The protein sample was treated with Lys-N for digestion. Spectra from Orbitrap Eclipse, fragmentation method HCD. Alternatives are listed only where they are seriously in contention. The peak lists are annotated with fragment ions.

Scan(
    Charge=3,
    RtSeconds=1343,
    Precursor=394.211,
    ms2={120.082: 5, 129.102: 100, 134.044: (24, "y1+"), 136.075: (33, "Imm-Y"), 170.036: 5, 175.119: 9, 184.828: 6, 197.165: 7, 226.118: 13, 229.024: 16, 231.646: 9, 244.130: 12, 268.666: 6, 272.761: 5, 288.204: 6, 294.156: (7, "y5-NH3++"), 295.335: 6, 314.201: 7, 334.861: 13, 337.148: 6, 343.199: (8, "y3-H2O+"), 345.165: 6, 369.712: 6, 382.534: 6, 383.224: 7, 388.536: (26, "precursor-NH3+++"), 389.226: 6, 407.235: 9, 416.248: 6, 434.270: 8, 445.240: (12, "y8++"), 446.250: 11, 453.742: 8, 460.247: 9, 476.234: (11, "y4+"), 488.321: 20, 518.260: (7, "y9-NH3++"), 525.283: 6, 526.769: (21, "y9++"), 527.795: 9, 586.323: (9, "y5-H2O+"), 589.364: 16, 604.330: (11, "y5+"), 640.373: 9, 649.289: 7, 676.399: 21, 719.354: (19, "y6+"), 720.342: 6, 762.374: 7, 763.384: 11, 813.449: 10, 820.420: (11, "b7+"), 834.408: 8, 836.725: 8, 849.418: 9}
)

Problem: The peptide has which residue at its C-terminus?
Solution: Aspartate, D.

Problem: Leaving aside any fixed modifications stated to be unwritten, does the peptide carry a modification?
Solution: Nope.

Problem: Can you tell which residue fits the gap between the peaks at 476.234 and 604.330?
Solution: That is a gap of 128.096, so it matches lysine (K) (residue mass 128.095).

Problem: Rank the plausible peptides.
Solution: KYGIDKDKVD - very high, 99%

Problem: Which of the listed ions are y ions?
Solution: y1, y4, y5, y6, y8 and y9.

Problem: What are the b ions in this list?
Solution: b7.

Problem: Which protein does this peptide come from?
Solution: Src substrate cortactin (CTTN, Q14247), residues 198 to 207.